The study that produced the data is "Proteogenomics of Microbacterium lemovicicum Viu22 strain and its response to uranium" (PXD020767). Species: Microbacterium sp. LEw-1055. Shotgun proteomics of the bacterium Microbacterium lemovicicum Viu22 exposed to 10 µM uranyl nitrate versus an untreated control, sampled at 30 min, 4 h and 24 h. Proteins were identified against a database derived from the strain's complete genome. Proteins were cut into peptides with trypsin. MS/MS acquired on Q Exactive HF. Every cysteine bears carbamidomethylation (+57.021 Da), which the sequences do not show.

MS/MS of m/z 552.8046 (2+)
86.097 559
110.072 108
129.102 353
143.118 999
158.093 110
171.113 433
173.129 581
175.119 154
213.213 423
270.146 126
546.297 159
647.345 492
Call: AVSSLTSGLGGR
Estimated confidence: fairly confident, 90%
Lower-ranked matches: none in contention
Elemental formula: C45H81N15O17 | Error: +1.0 ppm | Matched intensity: 65% | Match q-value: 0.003
Ion assignments: 143.118 = a2 | 86.097 = immonium L/I | 647.345 = y7 | 171.113 = b2 | 546.297 = y6 | 175.119 = y1 | 158.093 = y1-NH3